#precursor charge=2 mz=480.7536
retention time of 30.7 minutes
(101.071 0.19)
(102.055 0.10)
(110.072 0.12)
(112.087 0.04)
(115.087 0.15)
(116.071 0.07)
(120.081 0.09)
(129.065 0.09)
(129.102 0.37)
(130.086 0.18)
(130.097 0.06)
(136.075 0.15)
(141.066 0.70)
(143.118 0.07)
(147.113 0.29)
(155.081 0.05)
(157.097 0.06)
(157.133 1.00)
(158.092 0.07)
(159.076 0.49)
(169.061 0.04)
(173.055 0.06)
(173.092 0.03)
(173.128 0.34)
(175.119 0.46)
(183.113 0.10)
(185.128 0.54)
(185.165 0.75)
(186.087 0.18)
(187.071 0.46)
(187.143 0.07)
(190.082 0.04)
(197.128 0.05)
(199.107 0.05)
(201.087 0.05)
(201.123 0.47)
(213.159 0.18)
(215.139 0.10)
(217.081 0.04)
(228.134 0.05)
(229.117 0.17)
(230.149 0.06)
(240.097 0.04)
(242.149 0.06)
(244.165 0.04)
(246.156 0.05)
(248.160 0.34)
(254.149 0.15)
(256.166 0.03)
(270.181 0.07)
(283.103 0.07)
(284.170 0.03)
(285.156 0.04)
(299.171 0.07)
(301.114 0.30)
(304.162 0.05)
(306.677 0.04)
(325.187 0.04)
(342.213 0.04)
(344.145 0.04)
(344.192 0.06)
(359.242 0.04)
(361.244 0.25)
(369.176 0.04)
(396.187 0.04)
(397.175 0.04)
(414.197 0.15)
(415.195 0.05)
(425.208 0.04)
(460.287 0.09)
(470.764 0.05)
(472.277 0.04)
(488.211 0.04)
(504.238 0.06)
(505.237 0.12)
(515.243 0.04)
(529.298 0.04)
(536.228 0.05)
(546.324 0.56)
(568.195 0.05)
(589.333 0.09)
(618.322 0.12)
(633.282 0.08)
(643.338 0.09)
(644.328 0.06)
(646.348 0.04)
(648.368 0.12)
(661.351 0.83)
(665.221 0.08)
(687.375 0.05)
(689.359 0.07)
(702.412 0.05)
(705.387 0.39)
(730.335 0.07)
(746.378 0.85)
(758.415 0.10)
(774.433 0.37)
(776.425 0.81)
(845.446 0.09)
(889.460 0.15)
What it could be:
1. ADLDGQLTK [99%]
Mods: none
Chemical formula: C40H69N11O16
Calculated monoisotopic mass: 959.4924 Da
Intensity explained: 33%
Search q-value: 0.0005
Source protein: Thioredoxin-2 (Trx2, Q9V429)
Assigned peaks: [(147.113, "y1 +K"), (248.160, "y2 +T"), (361.244, "y3 +L"), (546.324, "y5 +GQ"), (661.351, "y6 +D"), (774.433, "y7 +L"), (889.460, "y8 +D"), (187.071, "b2 +AD"), (129.102, "y1-H2O"), (130.086, "y1-NH3"), (230.149, "y2-H2O"), (472.277, "y4-NH3"), (529.298, "y5-NH3"), (643.338, "y6-H2O"), (644.328, "y6-NH3"), (169.061, "b2-H2O"), (397.175, "b4-H2O"), (159.076, "a2"), (299.171, "internal-GQL"), (301.114, "internal-DGQ"), (344.145, "internal-DLD"), (414.197, "internal-LDGQ"), (101.071, "Q immonium")]

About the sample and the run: The sample originates from Drosophila melanogaster. Proteolysis: trypsin. Fragment spectra were generated by HCD and measured on Q Exactive.